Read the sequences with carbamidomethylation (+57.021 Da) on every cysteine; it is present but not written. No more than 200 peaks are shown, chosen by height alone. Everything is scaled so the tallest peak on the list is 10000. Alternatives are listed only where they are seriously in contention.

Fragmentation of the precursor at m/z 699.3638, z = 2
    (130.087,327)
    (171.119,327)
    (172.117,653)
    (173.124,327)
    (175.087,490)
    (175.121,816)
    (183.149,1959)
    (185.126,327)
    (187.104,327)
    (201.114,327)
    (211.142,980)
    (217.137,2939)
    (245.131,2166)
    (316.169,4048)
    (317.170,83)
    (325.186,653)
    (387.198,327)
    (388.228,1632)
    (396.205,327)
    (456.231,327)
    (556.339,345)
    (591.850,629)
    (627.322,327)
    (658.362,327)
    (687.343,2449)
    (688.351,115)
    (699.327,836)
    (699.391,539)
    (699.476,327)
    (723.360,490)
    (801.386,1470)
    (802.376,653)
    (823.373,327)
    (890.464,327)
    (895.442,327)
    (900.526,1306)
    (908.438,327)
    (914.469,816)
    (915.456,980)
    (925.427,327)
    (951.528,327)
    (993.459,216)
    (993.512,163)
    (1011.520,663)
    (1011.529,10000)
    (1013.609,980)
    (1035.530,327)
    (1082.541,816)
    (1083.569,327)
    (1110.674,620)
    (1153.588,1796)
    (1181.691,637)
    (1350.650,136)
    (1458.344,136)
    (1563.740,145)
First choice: MLAAPINPSDVNR
Chance of being right: 0.99
Mods: none
Elemental formula: C59H100N18O19S
Mass error: -0.2 ppm
Share of listed intensity explained: 48%
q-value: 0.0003
Source protein: Enoyl-[acyl-carrier-protein] reductase, mitochondrial (LOC101497450, A0A1S2XF81)
Protein positions: 75-87
Neutral mass: 1396.713 Da
Fragment ions:
- 175.121: y1+
- 183.149: internal PI-CO
- 211.142: internal PI
- 217.137: a2+
- 245.131: b2+
- 316.169: b3+
- 317.170: b3+ M+1
- 325.186: internal PIN
- 387.198: b4+
- 388.228: y3+
- 687.343: y6+
- 688.351: y6+ M+1
- 801.386: y7+
- 914.469: y8+
- 993.459: b10-NH3+
- 993.512: y9-H2O+
- 1011.520: y9+
- 1082.541: y10+
- 1153.588: y11+

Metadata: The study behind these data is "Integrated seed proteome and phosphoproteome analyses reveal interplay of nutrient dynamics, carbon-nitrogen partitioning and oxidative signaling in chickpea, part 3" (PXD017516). The biological source of the sample is Cicer arietinum. Phosphoproteome study of chickpea seeds across three sequential developmental phases (nutrient synthesis, accumulation and utilization), spanning the photoheterotrophic developing seed to mature and germinating seeds. TiO2-enriched phosphopeptides from each phase were analysed in triplicate. Protein cleavage by trypsin. The mass spectrometer used for acquisition was TripleTOF 6600.